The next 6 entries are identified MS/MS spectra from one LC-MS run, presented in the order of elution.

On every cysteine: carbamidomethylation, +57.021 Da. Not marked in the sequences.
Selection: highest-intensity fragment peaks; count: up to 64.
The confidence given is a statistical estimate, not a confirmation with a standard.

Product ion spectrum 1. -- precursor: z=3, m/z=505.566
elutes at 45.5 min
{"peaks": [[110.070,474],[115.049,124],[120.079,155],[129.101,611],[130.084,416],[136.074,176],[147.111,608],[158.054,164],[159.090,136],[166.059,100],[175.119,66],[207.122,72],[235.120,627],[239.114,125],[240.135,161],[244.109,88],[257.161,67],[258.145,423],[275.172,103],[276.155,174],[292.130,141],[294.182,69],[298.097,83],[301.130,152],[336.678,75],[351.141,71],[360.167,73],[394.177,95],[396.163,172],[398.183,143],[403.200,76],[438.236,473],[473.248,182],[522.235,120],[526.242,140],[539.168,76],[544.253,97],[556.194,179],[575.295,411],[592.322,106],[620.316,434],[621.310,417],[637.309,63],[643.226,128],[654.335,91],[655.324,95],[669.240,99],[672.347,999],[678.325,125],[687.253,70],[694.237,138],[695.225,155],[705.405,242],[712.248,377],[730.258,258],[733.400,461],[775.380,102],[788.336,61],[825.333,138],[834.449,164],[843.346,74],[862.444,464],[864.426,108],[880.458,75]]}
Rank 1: (carb)-NTHCSSLPHYQK
Confidence: near certain, 99%
Peak identities: 672.35 = y5, 235.12 = PH internal, 147.11 = y1, 110.07 = H immonium, 438.24 = y3, 258.15 = y2-NH3, 130.08 = y1-NH3, 575.30 = y4, 712.25 = b6-H2O, 730.26 = b6, 556.19 = b4, 136.07 = Y immonium, 396.16 = b3, 158.05 = b1, 301.13 = HY internal, 398.18 = PHY internal, 292.13 = YQ internal, 526.24 = PHYQ internal, 825.33 = b7-H2O, 643.23 = b5, 239.11 = TH internal, 275.17 = y2, 655.32 = y5-NH3, 298.10 = HC internal, 539.17 = b4-NH3, 336.68 = y5++, 843.35 = b7, 207.12 = PH-CO internal, 257.16 = y2-H2O

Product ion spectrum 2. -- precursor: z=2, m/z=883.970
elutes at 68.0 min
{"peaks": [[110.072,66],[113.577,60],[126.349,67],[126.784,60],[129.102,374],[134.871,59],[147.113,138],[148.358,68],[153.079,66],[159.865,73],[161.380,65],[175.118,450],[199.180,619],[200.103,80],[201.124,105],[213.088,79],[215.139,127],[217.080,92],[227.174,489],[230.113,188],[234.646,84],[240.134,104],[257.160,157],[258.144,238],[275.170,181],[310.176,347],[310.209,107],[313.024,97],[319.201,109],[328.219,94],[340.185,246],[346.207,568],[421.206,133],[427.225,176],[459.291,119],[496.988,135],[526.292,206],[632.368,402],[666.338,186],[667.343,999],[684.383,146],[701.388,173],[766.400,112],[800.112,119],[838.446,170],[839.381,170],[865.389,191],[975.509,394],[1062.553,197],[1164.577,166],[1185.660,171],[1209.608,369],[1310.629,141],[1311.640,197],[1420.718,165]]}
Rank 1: LITQTFSHHNQLAQK isolated at M+1
Confidence: very likely, 90%
Peak identities: 199.18 = a2, 346.21 = y3, 227.17 = b2, 975.51 = y8, 129.10 = y1-H2O, 1209.61 = y10, 258.14 = y2-NH3, 1311.64 = y11 M+1, 1062.55 = y9, 275.17 = y2, 427.23 = NQLA internal, 701.39 = y6, 838.45 = y7, 1420.72 = b12, 257.16 = y2-H2O, 1310.63 = y11, 147.11 = y1, 459.29 = y4, 310.21 = b3-H2O, 328.22 = b3, 110.07 = H immonium

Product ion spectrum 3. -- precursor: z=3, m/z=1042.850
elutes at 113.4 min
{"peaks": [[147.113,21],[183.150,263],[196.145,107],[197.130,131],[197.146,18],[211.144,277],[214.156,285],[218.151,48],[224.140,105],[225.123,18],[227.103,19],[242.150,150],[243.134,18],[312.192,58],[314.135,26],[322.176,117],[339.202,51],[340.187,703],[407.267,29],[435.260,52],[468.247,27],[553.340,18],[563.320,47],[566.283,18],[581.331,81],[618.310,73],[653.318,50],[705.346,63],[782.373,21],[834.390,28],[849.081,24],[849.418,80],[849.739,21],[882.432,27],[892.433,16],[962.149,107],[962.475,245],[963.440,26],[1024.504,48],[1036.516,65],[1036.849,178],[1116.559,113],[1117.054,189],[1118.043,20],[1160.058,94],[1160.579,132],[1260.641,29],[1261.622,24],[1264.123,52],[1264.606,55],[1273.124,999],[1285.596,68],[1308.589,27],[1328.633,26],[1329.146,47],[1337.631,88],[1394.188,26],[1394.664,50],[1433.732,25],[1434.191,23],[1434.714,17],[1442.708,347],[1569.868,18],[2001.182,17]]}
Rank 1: QLPLEPESPSGQVGPRPAPPQEESPSSEAK isolated at M+1
Confidence: very likely, 90%
Peak identities: 1273.12 = y25++, 340.19 = PLE internal, 1442.71 = y28++, 214.16 = a2, 211.14 = LP internal, 183.15 = LP-CO internal, 1117.05 = y22++ M+1, 1036.85 = precursor-NH3+++, 242.15 = b2, 322.18 = b3-NH3, 1116.56 = y22++, 224.14 = b2-H2O, 1160.06 = y23++, 1337.63 = y26++, 581.33 = b5, 618.31 = y6, 1285.60 = y12, 1036.52 = precursor-H2O+++, 705.35 = y7, 1264.61 = y25-NH3++, 435.26 = b4-NH3, 1264.12 = y25-H2O++, 339.20 = b3, 653.32 = PLEPES internal, 1024.50 = y20++, 218.15 = y2, 563.32 = b5-H2O, 1329.15 = y26-NH3++, 834.39 = y8, 882.43 = y17++, 1394.19 = y27++, 1328.63 = y26-H2O++, 314.14 = PES internal, 963.44 = y9, 1434.19 = y28-NH3++, 147.11 = y1, 227.10 = EP internal, 243.13 = LE internal, 225.12 = b2-NH3, 566.28 = PLEPE internal, 553.34 = a5

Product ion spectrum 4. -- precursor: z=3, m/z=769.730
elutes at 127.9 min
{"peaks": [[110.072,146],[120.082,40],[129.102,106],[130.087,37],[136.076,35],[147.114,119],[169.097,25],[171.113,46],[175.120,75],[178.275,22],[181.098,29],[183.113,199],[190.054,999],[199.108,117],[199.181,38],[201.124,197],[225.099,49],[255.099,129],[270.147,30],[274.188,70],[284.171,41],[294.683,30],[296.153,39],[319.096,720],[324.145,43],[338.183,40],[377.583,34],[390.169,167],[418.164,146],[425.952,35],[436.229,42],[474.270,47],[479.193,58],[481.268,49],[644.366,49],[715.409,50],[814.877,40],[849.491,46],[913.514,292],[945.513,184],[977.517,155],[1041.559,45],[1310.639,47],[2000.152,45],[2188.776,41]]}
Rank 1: (ac)-M(ox)EVPAAGRVPAEGAPTAAVAEVR
Confidence: very likely, 90%
Peak identities: 190.05 = b1, 319.10 = b2, 913.51 = y9, 945.51 = y20++, 390.17 = a3, 418.16 = b3, 255.10 = b2-CH4SO, 199.11 = PT internal, 175.12 = y1, 274.19 = y2, 715.41 = y7, 644.37 = y6, 474.27 = y4, 171.11 = AV internal, 1041.56 = y11, 270.15 = APT internal, 181.10 = PT-H2O internal, 169.10 = PA internal

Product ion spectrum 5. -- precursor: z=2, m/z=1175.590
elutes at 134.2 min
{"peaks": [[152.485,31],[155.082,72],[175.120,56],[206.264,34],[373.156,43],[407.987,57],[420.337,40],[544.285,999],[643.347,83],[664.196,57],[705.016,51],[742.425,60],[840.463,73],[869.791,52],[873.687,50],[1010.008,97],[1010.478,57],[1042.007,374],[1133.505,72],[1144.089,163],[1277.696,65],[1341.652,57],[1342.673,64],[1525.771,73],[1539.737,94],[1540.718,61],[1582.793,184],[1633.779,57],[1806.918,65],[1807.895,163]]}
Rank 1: GPIPSGMQGPSPINM(ox)GAVVPQGSR
Confidence: very likely, 90%
Peak identities: 544.29 = y5, 1042.01 = y21++, 1582.79 = y16, 1010.01 = y21-CH4SO++, 643.35 = y6, 1525.77 = y15, 155.08 = b2, 1806.92 = b19, 1277.70 = y13-CH4SO, 742.43 = y7, 175.12 = y1, 373.16 = PSGM internal

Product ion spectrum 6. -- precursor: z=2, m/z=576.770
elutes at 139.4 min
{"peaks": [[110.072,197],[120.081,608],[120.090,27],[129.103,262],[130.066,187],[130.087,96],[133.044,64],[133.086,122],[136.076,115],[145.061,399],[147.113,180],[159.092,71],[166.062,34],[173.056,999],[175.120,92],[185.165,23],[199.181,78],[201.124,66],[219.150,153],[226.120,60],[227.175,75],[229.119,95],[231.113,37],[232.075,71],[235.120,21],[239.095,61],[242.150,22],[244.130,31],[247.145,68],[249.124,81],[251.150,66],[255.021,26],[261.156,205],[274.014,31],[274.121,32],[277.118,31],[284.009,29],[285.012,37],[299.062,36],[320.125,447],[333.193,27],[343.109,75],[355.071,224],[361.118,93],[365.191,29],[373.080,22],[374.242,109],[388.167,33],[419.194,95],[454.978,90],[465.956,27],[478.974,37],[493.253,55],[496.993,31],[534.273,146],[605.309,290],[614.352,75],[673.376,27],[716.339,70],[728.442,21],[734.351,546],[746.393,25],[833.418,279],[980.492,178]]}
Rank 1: (carb)-EFVEACLNK
Confidence: very likely, 90%
Peak identities: 173.06 = b1, 120.08 = F immonium, 734.35 = y6, 320.13 = b2, 145.06 = a1, 605.31 = y5, 833.42 = y7, 129.10 = y1-H2O, 261.16 = y2, 147.11 = y1, 980.49 = y8, 219.15 = FV-CO internal, 534.27 = y4, 374.24 = y3, 130.09 = y1-NH3, 229.12 = VE internal, 419.19 = b3, 361.12 = EAC internal, 343.11 = EAC-H2O internal, 232.08 = AC internal, 716.34 = y6-H2O, 247.15 = FV internal, 201.12 = VE-CO internal, 133.04 = C(cam) immonium, 388.17 = CLN internal, 274.12 = CL internal, 244.13 = y2-NH3

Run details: Source organism: Homo sapiens. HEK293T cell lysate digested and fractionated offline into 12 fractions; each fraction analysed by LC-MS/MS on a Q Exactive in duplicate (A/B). Sample conditions: strain: HEK293T; material: cells; method: Q Exactive, data-dependent MS/MS. Peptides were produced with trypsin as the protease. The fragments were produced by HCD.